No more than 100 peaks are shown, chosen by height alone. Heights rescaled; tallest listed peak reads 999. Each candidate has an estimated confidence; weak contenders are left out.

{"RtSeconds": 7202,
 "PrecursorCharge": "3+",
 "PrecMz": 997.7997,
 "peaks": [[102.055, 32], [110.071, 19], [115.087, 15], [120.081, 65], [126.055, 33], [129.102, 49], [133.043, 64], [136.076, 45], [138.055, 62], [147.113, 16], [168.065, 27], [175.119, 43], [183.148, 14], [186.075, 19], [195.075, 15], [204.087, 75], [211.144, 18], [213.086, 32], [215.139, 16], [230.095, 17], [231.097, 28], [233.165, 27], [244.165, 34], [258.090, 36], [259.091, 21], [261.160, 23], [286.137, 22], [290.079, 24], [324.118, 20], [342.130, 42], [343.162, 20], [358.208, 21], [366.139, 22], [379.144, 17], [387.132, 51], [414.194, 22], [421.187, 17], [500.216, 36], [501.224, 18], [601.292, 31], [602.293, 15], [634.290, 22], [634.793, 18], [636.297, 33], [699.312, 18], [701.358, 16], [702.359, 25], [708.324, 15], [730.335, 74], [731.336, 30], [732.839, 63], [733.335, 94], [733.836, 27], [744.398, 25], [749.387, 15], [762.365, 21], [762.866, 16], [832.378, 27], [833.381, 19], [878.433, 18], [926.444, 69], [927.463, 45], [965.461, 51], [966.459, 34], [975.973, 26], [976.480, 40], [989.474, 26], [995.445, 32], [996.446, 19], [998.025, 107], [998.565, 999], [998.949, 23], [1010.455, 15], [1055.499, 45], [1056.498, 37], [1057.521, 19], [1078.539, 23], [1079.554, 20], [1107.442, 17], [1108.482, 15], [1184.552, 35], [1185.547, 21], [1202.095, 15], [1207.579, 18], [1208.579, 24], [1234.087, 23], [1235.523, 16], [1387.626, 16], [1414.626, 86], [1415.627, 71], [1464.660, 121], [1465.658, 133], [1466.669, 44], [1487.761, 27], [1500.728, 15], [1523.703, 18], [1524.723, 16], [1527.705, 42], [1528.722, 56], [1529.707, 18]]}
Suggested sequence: RTIDDEPVEETEIPC(cam)EISELYDNPK
Conf.: 99%
Next best: none
Mods: carbamidomethylation on C15
Elemental formula: C127H199N31O50S
Theoretical neutral mass: 2990.3703 Da
Precursor mass error: +2.3 ppm
Matched intensity: 41%
Cleavages seen: 17 of 24
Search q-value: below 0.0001
Protein's organism: Mus musculus
Neutral mass: 2990.377 Da
Ions assigned: 102.055 (Imm-E), 129.102 (y1-H2O), 133.043 (Imm-C(cam)), 136.076 (Imm-Y), 147.113 (y1), 244.165 (y2), 324.118 (int DEP-H2O), 342.130 (int DEP), 358.208 (y3), 387.132 (int PC(cam)E), 414.194 (b7++), 500.216 (int EIPC(cam)), 501.224 (int EIPC(cam) iso1), 601.292 (b5), 602.293 (b5 iso1), 634.290 (b11-H2O++), 634.793 (b11-H2O++ iso1), 636.297 (y5), 699.312 (b12-NH3++), 730.335 (b6), 731.336 (b6 iso1), 732.839 (y12++), 733.335 (y12++ iso1), 733.836 (y12++ iso2), 749.387 (y6), 878.433 (y7), 926.444 (b8), 965.461 (y8), 966.459 (y8 iso1), 1055.499 (b9), 1056.498 (b9 iso1), 1078.539 (y9), 1184.552 (b10), 1185.547 (b10 iso1), 1207.579 (y10), 1208.579 (y10 iso1), 1414.626 (b12), 1415.627 (b12 iso1), 1464.660 (y12), 1465.658 (y12 iso1), 1466.669 (y12 iso2), 1527.705 (b13)

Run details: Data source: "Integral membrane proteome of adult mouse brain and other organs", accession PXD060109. The sample comes from Mus musculus. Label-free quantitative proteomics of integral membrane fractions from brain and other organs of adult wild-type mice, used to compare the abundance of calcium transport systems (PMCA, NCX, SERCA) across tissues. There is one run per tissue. Sample details: genotype: wild type; material: forebrain; extract: integral membrane fraction (carbonate-extracted); time: adult. Digested with trypsin.